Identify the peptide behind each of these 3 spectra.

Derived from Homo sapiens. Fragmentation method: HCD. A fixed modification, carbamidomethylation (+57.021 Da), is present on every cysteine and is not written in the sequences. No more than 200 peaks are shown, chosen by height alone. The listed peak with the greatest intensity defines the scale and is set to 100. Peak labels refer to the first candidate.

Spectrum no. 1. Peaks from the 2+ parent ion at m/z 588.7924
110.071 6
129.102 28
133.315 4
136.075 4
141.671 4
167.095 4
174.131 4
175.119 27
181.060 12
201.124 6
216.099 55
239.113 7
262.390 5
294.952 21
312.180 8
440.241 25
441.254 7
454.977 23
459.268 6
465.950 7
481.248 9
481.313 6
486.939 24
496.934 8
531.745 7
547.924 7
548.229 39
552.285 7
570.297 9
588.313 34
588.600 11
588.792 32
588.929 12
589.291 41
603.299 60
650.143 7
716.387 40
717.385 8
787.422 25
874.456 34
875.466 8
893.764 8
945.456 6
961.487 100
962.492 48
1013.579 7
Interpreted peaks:
175.119: y1
312.180: y2
440.241: y3
603.299: y4
716.387: y5
787.422: y6
874.456: y7
961.487: y8
481.248: y8^2
216.099: b2
588.792: parent^2
110.071: immonium H
136.075: immonium Y
589.291: parent^2 iso1
717.385: y5 iso1
875.466: y7 iso1
962.492: y8 iso1
What it could be: {"SQSSALYQHR": "99%"}
Calculated mass: 1175.5683 Da; Mass error: +1.6 ppm; Share of listed intensity explained: 61%

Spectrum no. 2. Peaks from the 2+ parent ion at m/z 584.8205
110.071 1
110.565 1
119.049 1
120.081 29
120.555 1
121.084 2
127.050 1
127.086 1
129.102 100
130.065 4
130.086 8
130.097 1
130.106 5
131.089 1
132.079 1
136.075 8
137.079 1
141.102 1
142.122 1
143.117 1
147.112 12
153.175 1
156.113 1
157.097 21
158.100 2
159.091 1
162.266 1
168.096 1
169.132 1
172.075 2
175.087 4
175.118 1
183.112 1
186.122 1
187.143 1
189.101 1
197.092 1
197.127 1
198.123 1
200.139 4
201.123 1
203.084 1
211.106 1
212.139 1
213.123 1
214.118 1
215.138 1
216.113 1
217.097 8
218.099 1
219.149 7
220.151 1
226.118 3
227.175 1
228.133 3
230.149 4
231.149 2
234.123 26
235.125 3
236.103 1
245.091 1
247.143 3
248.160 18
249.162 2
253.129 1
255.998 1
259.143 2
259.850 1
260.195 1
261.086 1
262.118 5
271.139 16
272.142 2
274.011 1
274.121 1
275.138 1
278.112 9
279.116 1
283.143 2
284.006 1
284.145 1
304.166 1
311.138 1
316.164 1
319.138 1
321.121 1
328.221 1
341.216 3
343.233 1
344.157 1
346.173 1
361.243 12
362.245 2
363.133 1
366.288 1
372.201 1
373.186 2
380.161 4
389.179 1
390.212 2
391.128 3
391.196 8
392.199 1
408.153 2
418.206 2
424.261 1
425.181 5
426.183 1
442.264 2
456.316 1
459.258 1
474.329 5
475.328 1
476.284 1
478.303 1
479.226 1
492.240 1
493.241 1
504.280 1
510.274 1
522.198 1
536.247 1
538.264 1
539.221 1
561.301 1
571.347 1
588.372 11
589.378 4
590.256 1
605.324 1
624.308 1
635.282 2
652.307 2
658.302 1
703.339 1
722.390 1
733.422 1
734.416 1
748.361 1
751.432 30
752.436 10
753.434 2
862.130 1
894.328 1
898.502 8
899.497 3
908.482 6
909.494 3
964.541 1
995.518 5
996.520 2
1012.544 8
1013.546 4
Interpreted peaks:
147.112: y1
248.160: y2
361.243: y3
474.329: y4
588.372: y5
751.432: y6
898.502: y7
1012.544: y8
157.097: b2
271.139: b3
418.206: b4
130.086: y1-17
230.149: y2-18
343.233: y3-18
456.316: y4-18
571.347: y5-17
733.422: y6-18
995.518: y8-17
253.129: b3-18
129.102: a2
390.212: a4
186.122: VN-28 internal
187.143: LT-28 internal
197.127: LT-18 internal
200.139: NI-28 internal
214.118: VN internal
215.138: LT internal
227.175: IL internal
228.133: NI internal
234.123: NF-28 internal
262.118: NF internal
278.112: YN internal
283.143: FY-28 internal
311.138: FY internal
328.221: ILT internal
341.216: NIL internal
391.196: YNI internal
425.181: NFY internal
442.264: NILT internal
504.280: YNIL internal
538.264: FYNI internal
539.221: NFYN internal
120.081: immonium F
136.075: immonium Y
121.084: immonium F iso1
131.089: y1-17 iso1
137.079: immonium Y iso1
158.100: b2 iso1
235.125: NF-28 internal iso1
249.162: y2 iso1
272.142: b3 iso1
279.116: YN internal iso1
284.145: FY-28 internal iso1
362.245: y3 iso1
392.199: YNI internal iso1
426.183: NFY internal iso1
475.328: y4 iso1
589.378: y5 iso1
752.436: y6 iso1
753.434: y6 iso2
996.520: y8-17 iso1
1013.546: y8 iso1
What it could be: {"GVNFYNILTK": "99%"}
Calculated mass: 1167.6288 Da; Mass error: -2.0 ppm; Share of listed intensity explained: 79%

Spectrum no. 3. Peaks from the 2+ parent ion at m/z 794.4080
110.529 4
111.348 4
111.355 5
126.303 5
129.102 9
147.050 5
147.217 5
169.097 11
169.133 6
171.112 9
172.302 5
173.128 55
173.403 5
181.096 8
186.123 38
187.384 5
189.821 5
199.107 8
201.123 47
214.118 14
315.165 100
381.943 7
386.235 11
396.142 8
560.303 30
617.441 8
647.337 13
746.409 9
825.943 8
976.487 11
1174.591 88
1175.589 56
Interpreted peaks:
560.303: y5
647.337: y6
746.409: y7
976.487: y9
1174.591: y11
201.123: b2
315.165: b3
129.102: y1-18
173.128: a2
171.112: PT-28 internal
181.096: PT-18 internal
186.123: VN-28 internal
199.107: PT internal
214.118: VN internal
1175.589: y11 iso1
What it could be: {"TVNVPTTEVSPTSQK": "99%"}
Calculated mass: 1586.8152 Da; Mass error: -8.6 ppm; Share of listed intensity explained: 82%